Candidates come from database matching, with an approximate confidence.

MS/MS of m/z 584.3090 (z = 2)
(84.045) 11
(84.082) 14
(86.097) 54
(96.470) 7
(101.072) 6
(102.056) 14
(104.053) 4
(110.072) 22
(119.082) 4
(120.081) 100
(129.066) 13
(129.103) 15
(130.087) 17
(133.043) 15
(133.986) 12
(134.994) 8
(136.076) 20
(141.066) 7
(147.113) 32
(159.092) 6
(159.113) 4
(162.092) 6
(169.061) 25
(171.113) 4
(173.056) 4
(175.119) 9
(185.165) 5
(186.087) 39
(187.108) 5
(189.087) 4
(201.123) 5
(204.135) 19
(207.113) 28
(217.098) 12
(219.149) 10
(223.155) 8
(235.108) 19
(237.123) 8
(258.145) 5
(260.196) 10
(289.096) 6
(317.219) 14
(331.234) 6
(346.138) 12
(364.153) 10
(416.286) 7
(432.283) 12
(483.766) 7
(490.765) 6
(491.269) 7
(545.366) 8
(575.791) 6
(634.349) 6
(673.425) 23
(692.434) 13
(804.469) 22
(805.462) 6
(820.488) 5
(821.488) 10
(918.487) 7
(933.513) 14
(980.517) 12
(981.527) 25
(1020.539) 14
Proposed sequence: FSEMGTVVIGK
Probability correct: 99%
Error: +2.5 ppm
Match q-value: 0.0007
Taxon: Pristionchus pacificus
Neutral mass: 1166.603 Da
Residues the ladder does not order: G5-V7
Peak assignments:
  147.113 y1
  204.135 y2
  317.219 y3
  416.286 y4
  673.425 y7
  804.469 y8
  933.513 y9
  1020.539 y10
  235.108 b2
  364.153 b3
  129.103 y1-H2O
  130.087 y1-NH3
  187.108 y2-NH3
  217.098 b2-H2O
  346.138 b3-H2O
  207.113 a2
  575.791 precursor-NH3++
  171.113 internal-IG
  201.123 internal-TV
  258.145 internal-GTV
  84.045 immonium E-H2O
  84.082 immonium K-NH3
  86.097 immonium L/I
  102.056 immonium E
  104.053 immonium M
  120.081 immonium F

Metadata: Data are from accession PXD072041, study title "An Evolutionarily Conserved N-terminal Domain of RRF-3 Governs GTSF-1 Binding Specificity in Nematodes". The study covers Caenorhabditis briggsae and Pristionchus pacificus. Conditions of this sample: material: whole animals (gravid adults); genotype: wild type; treatment: IgG control (rabbit IgG); time: adult; extract: immunoprecipitation. Protease used: trypsin. Setup: Q Exactive Plus, HCD.